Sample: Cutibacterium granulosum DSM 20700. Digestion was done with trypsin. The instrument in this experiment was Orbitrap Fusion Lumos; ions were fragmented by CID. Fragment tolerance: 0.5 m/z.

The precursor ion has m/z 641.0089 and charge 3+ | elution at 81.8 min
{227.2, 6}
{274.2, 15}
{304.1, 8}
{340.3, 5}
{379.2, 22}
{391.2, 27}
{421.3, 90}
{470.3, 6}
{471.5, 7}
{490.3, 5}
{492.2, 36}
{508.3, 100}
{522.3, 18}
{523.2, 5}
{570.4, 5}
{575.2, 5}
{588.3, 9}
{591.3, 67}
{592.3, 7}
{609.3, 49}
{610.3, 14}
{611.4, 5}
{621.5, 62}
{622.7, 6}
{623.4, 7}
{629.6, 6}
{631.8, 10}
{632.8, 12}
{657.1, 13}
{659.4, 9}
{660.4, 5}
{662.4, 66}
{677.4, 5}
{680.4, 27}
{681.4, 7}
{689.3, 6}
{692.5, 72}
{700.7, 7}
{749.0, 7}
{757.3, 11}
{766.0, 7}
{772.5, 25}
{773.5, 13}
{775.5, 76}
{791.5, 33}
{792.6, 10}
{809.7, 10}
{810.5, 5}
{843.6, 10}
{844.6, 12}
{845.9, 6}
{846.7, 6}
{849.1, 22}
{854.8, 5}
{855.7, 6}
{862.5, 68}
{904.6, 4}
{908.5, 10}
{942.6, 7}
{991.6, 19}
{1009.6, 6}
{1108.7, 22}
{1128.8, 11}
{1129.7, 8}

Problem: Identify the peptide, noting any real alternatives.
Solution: VLDFLAIAVADLASMSER
Match probability: 99%

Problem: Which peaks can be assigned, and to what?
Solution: {"y2 +ER": 304.1, "y3 +S": 391.2, "y4 +M": 522.3, "y5 +S": 609.3, "y6 +A": 680.4, "y8 +DL": 908.5, "y9++ +A": 490.3, "y12++ +IAV": 631.8, "b5": 588.3, "b6 +A": 659.4, "b7 +I": 772.5, "b8 +A": 843.6, "b9 +V": 942.6, "b11 +AD": 1128.8, "b12++ +L": 621.5, "b13++ +A": 657.1, "b14++ +S": 700.7, "b15++ +M": 766.0, "b16++ +S": 809.7, "y5-H2O": 591.3, "b5-H2O": 570.4, "y4 isotope": 523.2, "y5 isotope": 610.3, "y6 isotope": 681.4, "b7 isotope": 773.5, "b11 isotope": 1129.7}

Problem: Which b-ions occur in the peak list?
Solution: b5, b6, b7, b8, b9, b11, b12, b13, b14, b15 and b16.